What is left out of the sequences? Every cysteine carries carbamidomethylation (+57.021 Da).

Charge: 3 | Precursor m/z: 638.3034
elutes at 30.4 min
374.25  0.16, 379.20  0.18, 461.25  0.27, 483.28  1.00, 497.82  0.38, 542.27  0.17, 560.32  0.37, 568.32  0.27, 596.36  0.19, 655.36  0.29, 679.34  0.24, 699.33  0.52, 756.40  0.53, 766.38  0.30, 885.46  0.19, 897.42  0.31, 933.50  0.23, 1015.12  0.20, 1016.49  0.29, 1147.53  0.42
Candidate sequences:
* DGIETHLMMETSGHGAVK	90%
Mods: none
Formula: C79H129N23O28S2
Precursor mass error: +3.4 ppm
Intensity explained: 50%
Bonds covered: 8 of 17
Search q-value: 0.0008
Order not shown by the fragments: D1-T5, H6-L7, G13-H14, G15-K18
Fragment ions: y_4 (374.25), y_6 (568.32), y_7 (655.36), y_8 (756.40), y_9 (885.46), y_10 (1016.49), y_11 (1147.53), y_13(2+) (699.33), b_7 (766.38), b_8 (897.42)

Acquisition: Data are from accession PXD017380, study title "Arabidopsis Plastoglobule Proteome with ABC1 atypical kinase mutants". The sample was sourced from Arabidopsis thaliana. The sample: strain: Col-0; time: 2.5 weeks growth; medium: soil, 16 hour photoperiod. The enzyme used for digestion was trypsin. Acquisition was done on Q Exactive.